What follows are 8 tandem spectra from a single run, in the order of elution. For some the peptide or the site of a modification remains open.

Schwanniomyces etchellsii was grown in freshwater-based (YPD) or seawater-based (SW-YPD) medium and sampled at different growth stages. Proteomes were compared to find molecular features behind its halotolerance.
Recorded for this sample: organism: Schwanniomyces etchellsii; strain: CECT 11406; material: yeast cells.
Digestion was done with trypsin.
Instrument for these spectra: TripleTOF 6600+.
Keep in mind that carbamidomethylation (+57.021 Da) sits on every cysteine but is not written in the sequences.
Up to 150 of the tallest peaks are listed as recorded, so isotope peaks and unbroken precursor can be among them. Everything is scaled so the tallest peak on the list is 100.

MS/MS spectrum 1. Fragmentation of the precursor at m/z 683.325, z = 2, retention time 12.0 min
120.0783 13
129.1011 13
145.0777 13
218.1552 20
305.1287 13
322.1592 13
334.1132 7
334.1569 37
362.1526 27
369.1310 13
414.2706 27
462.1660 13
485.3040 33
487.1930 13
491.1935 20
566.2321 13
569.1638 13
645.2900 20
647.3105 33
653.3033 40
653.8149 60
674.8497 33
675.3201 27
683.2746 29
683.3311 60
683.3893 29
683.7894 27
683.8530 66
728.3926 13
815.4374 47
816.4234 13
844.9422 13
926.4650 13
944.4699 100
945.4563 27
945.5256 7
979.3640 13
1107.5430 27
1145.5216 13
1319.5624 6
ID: no peptide assigned
Neutral mass: 1364.635 Da

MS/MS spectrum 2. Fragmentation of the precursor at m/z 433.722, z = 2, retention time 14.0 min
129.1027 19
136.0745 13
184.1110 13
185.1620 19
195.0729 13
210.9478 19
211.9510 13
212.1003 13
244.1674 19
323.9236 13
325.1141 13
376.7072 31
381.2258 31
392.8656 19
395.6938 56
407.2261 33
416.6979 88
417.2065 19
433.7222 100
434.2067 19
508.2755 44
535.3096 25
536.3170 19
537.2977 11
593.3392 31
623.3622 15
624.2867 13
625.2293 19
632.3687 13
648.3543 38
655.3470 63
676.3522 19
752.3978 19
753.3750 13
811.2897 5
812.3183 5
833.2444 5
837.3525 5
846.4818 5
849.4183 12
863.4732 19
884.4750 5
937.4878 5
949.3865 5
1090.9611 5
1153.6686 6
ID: NPFTYPK (0.90)
PTMs: none
Formula: C42H59N9O11
Share of listed intensity explained: 38%
Neutral mass: 865.429 Da
Peak identities:
  244.1674 y2
  407.2261 y3
  508.2755 y4
  655.3470 y5
  752.3978 y6
  376.7072 y6 2+
  212.1003 b2
  129.1027 y1-H2O
  195.0729 b2-NH3
  184.1110 a2
  433.7222 p 2+
  136.0745 immonium Y

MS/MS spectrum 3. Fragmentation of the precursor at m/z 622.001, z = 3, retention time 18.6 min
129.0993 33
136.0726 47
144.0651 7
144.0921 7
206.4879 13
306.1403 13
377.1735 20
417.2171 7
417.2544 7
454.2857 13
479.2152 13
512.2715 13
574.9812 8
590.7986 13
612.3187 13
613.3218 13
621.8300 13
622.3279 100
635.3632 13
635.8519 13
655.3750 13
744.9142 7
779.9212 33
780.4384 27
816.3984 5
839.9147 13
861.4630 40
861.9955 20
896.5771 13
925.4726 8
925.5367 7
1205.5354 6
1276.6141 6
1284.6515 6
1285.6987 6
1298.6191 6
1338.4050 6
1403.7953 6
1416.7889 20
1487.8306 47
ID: AAYAAFEEQRIPELKK (0.85)
PTMs: none
Formula: C85H134N22O25
Share of listed intensity explained: 25%
Neutral mass: 1862.981 Da
Peak identities:
  635.3632 y10 2+
  1416.7889 y11
  1487.8306 y12
  779.9212 y13 2+
  861.4630 y14 2+
  306.1403 b3

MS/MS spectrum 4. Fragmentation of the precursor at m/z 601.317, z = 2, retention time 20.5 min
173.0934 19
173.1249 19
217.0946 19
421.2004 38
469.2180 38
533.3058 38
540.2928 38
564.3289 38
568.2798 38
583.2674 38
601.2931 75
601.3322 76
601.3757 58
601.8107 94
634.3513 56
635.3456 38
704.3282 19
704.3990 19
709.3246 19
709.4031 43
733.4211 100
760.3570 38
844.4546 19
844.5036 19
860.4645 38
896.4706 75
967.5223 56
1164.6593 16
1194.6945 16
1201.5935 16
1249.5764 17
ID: FSAYVTALSSR (0.95)
PTMs: none
Formula: C54H84N14O17
Share of listed intensity explained: 27%
Neutral mass: 1200.619 Da
Peak identities:
  533.3058 y5
  634.3513 y6
  733.4211 y7
  967.5223 y9
  568.2798 b5
  217.0946 b2-H2O
  173.0934 internal TA

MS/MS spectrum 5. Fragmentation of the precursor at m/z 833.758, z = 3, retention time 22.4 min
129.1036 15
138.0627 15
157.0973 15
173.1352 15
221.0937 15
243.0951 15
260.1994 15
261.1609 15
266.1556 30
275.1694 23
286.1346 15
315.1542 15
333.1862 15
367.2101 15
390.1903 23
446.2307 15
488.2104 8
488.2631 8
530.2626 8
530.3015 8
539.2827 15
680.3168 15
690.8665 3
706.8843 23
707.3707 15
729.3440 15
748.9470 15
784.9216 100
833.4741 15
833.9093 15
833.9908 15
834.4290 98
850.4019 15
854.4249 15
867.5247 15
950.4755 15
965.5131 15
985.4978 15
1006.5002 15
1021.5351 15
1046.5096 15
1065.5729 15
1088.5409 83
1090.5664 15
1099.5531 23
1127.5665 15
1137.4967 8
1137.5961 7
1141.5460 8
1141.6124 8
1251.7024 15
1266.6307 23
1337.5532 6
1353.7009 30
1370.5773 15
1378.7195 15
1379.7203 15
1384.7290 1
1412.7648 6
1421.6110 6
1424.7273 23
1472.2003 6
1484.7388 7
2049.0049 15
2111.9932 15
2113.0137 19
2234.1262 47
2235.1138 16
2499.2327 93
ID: HKTYAIEGVQFHPESILTESGR (0.55)
Neutral mass: 2498.252 Da
Peak identities:
  1088.5409 y10
  985.4978 y18 2+
  2234.1262 y20
  266.1556 b2
  367.2101 b3
  530.2626 b4
  1127.5665 b10
  854.4249 b15-NH3 2+
  2499.2327 p
  2235.1138 y20 13C

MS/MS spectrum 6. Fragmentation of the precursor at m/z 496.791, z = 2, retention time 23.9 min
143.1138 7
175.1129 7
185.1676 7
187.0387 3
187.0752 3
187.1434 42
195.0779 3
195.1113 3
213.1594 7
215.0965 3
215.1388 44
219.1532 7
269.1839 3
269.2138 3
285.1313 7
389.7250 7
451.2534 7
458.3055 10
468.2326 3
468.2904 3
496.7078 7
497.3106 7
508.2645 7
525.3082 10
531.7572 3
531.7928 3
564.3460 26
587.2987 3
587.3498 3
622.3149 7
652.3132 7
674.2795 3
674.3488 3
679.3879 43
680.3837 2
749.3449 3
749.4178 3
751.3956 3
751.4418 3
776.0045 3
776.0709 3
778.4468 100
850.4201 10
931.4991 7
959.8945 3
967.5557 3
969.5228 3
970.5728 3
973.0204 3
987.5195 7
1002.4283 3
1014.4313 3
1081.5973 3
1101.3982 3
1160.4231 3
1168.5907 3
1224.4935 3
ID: none found
Neutral mass: 991.567 Da

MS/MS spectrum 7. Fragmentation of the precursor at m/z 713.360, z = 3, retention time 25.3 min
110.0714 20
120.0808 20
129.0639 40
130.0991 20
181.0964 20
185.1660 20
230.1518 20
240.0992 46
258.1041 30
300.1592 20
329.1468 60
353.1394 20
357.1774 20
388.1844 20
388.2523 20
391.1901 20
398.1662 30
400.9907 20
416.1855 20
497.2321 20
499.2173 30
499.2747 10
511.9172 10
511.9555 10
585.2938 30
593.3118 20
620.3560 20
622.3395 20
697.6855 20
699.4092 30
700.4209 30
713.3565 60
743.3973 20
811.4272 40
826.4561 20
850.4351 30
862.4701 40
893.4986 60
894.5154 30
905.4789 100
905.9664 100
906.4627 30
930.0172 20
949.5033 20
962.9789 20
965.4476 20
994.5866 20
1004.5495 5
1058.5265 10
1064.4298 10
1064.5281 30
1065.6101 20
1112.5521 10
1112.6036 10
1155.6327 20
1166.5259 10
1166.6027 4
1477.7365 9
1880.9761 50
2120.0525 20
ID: (ac)-SQASTVCALNDHLPNTVLR (0.85)
PTMs: acetylation on the N-terminus
Formula: C89H148N28O31S
Share of listed intensity explained: 30%
Neutral mass: 2137.058 Da
Peak identities:
  699.4092 y6
  811.4272 y14 2+
  905.4789 y16 2+
  1880.9761 y17
  258.1041 b2
  329.1468 b3
  416.1855 b4
  240.0992 b2-H2O
  398.1662 b4-H2O
  499.2173 b5-H2O
  388.1844 a4
  110.0714 immonium H

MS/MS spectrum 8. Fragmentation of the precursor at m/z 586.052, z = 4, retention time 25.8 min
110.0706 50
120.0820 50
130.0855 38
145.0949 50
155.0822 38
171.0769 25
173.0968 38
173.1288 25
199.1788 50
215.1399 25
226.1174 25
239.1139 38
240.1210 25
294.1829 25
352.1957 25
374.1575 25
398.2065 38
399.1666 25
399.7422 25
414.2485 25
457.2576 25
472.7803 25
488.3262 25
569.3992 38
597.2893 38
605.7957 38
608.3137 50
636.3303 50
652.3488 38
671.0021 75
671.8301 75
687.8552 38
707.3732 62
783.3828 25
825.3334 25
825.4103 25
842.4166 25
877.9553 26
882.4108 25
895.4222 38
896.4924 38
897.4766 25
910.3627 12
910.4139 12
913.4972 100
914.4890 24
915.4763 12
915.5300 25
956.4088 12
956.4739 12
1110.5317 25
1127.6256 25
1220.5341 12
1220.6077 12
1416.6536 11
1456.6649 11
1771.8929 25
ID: not identified
Neutral mass: 2340.179 Da